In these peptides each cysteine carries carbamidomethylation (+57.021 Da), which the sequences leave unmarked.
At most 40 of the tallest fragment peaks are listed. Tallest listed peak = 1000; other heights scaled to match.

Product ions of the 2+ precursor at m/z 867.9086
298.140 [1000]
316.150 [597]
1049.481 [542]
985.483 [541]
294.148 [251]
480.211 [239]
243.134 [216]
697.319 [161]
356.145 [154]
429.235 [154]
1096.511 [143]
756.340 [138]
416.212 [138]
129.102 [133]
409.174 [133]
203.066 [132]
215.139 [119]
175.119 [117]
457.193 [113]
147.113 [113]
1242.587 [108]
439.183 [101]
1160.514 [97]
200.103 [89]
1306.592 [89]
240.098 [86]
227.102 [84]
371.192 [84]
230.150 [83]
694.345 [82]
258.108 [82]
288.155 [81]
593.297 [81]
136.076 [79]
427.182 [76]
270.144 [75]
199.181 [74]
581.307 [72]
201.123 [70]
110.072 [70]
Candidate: DSIIEQPEETIADM[Oxidation]K
P(correct): 0.99
Error: -0.2 ppm
Bonds covered: 10 of 14
Organism: Spodoptera frugiperda
Observed mass: 1733.803 Da
Order not shown by the fragments: D1-S2, E5-Q6, P7-E9
Interpreted peaks: 129.10 [y1-H2O] | 147.11 [y1] | 201.12 [internal-SI] | 203.07 [b2] | 215.14 [internal-TI] | 227.10 [internal-PE] | 230.15 [y2-CH4SO] | 240.10 [internal-EQ-H2O] | 243.13 [internal-IE] | 258.11 [internal-EQ] | 288.16 [a3] | 294.15 [y2] | 298.14 [b3-H2O] | 316.15 [b3] | 356.15 [internal-PEE] | 371.19 [internal-IEQ] | 409.17 [y3] | 416.21 [y4-CH4SO] | 429.24 [b4] | 457.19 [internal-PEET] | 480.21 [y4] | 593.30 [y5] | 694.35 [y6] | 985.48 [y9-CH4SO] | 1049.48 [y9] | 1160.51 [y10-NH3] | 1242.59 [y11-CH4SO] | 1306.59 [y11]

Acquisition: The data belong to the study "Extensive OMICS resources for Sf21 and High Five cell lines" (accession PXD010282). The study covers Spodoptera frugiperda and Trichoplusia ni. Experimental condition: strain: Sf21; material: cells; extract: tryptic peptides, high pH reversed-phase prefractionated; method: MaxQuant Andromeda peak list, HCD FTMS. Protease used: trypsin. Fragment peaks have been charge-reduced to 1+ wherever their charge could be determined.